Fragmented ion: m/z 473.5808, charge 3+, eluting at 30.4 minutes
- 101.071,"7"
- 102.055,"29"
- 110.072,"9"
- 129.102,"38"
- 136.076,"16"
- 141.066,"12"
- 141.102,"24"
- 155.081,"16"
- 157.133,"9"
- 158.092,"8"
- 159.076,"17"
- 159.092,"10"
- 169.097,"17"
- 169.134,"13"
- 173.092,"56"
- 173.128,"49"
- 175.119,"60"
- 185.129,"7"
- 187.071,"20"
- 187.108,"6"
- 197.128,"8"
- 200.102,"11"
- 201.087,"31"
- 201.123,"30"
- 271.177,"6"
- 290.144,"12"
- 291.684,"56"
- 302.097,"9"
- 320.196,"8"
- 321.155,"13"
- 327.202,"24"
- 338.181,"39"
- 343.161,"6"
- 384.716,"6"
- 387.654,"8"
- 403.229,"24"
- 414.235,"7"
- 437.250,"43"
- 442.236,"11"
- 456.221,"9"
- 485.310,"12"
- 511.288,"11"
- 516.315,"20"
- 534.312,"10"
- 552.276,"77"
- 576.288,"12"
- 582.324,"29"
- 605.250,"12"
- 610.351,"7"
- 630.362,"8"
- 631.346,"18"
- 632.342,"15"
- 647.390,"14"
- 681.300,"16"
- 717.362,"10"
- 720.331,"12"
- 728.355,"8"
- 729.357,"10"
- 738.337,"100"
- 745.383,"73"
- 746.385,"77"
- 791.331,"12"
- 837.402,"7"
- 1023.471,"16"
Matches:
1. APVKDAVGEDVYR | very high
Modified residues: none
Calculated mass: 1417.7201 Da
Intensity explained: 39%
Bonds covered: 10 of 12
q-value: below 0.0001
Protein match: DUF885 domain-containing protein (RAM_11845, A0A9R0U7N8)
Residues: 216-228
Organism: Amycolatopsis mediterranei
Observed mass: 1417.721 Da
Fragment matches:
* 175.12 = y1
* 338.18 = y2
* 437.25 = y3
* 552.28 = y4
* 738.34 = y6
* 837.40 = y7
* 1023.47 = y9
* 576.29 = y10(2+)
* 169.10 = b2
* 511.29 = b5
* 582.32 = b6
* 158.09 = y1-NH3
* 321.16 = y2-NH3
* 720.33 = y6-H2O
* 141.10 = a2
* 302.10 = int(GED)
* 343.16 = int(DAVG)
* 414.24 = int(VKDA)
* 610.35 = int(PVKDAV)
* 102.06 = immonium E
* 136.08 = immonium Y

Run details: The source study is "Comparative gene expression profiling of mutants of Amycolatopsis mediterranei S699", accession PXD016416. Species of origin: Amycolatopsis mediterranei S699. The proteins had been digested by trypsin. Acquisition instrument: Q Exactive.